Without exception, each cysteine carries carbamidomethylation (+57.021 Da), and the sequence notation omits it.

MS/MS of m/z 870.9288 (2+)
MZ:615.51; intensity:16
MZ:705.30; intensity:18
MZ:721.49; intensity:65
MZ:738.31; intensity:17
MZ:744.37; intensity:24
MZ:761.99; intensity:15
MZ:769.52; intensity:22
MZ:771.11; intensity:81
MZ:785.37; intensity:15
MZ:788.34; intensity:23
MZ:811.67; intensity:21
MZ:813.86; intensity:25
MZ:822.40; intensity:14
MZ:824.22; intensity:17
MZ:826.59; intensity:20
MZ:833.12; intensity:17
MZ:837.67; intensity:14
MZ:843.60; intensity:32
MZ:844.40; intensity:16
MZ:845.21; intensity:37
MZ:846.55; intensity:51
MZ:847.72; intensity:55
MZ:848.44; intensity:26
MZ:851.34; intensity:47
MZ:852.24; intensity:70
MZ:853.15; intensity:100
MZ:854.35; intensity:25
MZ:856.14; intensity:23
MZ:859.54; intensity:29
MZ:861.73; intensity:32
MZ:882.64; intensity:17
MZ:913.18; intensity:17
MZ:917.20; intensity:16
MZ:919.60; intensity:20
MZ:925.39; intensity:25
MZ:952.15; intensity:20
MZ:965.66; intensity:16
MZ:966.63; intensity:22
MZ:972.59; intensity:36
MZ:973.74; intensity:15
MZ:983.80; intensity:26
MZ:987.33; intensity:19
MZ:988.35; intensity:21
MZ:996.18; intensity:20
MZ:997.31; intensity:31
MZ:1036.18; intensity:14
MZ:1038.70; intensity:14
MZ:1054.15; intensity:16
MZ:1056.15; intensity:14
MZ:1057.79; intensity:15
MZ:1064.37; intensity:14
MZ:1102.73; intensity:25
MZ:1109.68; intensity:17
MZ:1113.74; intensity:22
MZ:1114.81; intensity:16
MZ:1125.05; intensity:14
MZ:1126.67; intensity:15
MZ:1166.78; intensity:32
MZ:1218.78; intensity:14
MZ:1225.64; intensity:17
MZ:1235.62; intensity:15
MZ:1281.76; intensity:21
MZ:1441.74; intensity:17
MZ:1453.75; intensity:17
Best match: SIVCDGHLDEVVELR (very strong)
Modified residues: only the fixed ones; Elemental formula: C73H121N21O26S; Monoisotopic mass: 1739.8512 Da; Precursor error: -4.7 ppm; Intensity explained: 31%; Cleavages seen: 11 of 14; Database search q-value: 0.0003; Protein match: cGMP-dependent protein kinase (CHLRE_12g493250v5, A8JDQ7); Protein's organism: Chlamydomonas reinhardtii; Observed mass: 1739.843 Da; Stretches of unproven order: S1-I2, V12-E13, L14-R15
Annotation:
mz,ion
771.11,y13 2+
721.49,y12 2+
972.59,y8
861.73,prec-H2O 2+
1166.78,y10
997.31,b9
859.54,y7
744.37,y6
769.52,b7
1281.76,y11
882.64,b8
1109.68,y9
1225.64,b11
1453.75,b13
1441.74,y12
615.51,y5
1126.67,b10
973.74,y8 isotope

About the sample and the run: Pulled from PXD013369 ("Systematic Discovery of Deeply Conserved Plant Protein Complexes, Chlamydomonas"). The sample comes from Chlamydomonas reinhardtii. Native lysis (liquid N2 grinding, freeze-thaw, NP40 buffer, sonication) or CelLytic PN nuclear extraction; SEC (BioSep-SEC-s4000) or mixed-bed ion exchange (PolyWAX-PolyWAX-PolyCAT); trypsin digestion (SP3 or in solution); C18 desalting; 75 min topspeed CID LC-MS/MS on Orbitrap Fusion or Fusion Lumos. Recorded for this sample: run type: fraction series; strain: UTEX 2337 (cell wall-less); material: whole cells; extract: nuclear extract (CelLytic PN kit); method: size exclusion fractionation (BioSep-SEC-s4000), Orbitrap Fusion; fraction: 34. The proteins underwent trypsin digestion. The fragment scans are low resolution (about ±0.5 m/z).